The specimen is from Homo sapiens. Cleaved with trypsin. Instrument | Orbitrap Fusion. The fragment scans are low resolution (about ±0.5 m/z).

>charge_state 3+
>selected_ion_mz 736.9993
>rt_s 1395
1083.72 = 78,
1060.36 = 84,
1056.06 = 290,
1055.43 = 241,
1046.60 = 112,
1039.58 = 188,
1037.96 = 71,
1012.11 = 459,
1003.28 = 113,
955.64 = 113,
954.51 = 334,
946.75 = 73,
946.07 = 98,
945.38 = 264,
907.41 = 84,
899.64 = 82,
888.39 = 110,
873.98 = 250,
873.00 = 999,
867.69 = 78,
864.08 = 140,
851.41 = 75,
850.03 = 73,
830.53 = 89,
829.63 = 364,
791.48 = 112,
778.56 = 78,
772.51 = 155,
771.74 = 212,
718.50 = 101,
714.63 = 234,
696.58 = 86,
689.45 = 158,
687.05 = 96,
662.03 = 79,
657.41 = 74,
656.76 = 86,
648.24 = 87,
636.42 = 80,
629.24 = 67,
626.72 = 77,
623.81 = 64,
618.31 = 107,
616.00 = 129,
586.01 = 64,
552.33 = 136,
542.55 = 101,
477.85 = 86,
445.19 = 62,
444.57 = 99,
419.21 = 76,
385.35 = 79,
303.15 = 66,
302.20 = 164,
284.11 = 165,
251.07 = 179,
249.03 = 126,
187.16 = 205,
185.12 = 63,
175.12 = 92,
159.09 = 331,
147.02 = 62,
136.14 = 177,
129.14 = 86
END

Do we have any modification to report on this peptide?
No.

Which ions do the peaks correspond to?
{"136.14": "immonium Y", "159.09": "a2", "175.12": "y1", "187.16": "b2", "284.11": "b3-H2O", "302.20": "b3", "419.21": "y3", "477.85": "y8²⁺", "542.55": "y9²⁺", "552.33": "b5", "618.31": "y5", "656.76": "y11²⁺", "689.45": "y6", "714.63": "y12²⁺", "829.63": "y14²⁺", "851.41": "b15-H2O²⁺", "864.08": "y15-H2O²⁺", "873.00": "y15²⁺", "954.51": "y8 or y16²⁺", "1012.11": "y17²⁺", "1046.60": "y18-H2O²⁺", "1055.43": "y18²⁺", "1083.72": "y9"}

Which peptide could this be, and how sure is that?
VSDYSDDDTQEHKAQAMLR (99%)

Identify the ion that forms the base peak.
m/z 873.00 is labelled y15²⁺, which refers to the last 15 residues (SDDDTQEHKAQAMLR), charge 2+.

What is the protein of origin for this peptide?
V-set and transmembrane domain-containing protein 2B (VSTM2B, A6NLU5), residues 129 to 147.

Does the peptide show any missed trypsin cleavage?
Uncut after K13; total 1.